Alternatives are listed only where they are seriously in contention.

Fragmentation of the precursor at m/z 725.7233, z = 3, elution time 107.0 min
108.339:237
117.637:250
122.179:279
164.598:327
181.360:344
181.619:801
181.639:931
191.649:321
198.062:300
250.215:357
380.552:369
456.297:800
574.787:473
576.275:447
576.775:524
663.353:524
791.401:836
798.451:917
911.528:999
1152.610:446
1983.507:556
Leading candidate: TRELYQVNM(ox)ILDNLPALR
Confidence in the match: 90%
Theoretical neutral mass: 2174.1518 Da; Explained intensity: 46%; Measured neutral mass: 2174.148 Da
Peak annotations: y4 = 456.297; y7 = 798.451; y8 = 911.528; b5 = 663.353; b6 = 791.401; b9^2 = 576.275; b9^2 iso1 = 576.775

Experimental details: Sample origin: Arabidopsis thaliana. The sample: genotype: DCS3 overexpression (HA tag); treatment: immunoprecipitation bait DCS3 (HA tag). The protease used was trypsin. Acquisition: HCD on Orbitrap Fusion.